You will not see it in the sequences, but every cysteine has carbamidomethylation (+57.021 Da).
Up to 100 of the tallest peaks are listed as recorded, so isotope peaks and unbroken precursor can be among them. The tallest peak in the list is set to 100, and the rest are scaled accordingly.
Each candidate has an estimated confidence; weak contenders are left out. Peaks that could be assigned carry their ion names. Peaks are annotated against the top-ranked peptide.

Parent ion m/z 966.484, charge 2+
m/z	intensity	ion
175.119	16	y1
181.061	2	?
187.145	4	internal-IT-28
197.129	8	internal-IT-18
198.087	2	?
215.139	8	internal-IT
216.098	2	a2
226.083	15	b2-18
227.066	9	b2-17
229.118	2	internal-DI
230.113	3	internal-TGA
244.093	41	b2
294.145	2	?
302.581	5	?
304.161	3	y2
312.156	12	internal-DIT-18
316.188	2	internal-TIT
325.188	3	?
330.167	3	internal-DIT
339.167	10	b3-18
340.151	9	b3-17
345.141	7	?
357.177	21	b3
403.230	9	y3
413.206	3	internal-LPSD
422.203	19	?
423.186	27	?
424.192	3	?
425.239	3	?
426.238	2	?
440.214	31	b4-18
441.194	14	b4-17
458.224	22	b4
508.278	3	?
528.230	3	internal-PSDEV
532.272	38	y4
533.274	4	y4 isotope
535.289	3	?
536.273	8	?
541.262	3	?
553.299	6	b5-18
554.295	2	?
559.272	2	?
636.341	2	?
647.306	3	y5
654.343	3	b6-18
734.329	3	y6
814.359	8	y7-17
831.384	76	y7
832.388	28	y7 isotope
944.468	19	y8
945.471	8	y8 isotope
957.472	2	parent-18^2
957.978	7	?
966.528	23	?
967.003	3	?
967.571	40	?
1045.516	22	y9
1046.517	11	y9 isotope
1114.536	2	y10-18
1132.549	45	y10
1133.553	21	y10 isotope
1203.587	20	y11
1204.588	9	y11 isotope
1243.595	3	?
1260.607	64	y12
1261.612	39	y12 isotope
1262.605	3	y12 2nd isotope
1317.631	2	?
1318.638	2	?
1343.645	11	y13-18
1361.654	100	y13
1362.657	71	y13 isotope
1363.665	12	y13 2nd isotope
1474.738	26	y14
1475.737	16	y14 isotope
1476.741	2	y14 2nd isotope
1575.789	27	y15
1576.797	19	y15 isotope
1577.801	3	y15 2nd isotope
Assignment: QDITITGASTLPSDEVER
Assignment confidence: high
Elemental formula: C80H134N22O33
Matched intensity: 84%
Bonds covered: 16 of 17
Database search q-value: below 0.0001
Protein match: Stromal 70 kDa heat shock-related protein, chloroplastic (KK1_017786, A0A151T835)
Species: Cajanus cajan
Measured neutral mass: 1930.953 Da
Order not shown by the fragments: Q1-D2

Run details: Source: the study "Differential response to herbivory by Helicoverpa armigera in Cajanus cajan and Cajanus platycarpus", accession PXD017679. The analysed material came from Cajanus cajan. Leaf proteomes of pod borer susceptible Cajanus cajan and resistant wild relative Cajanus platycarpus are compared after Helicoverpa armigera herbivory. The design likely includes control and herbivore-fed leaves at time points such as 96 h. Experimental condition: material: leaf. Proteins were cut into peptides with trypsin. Tandem mass spectra were obtained on Q Exactive HF.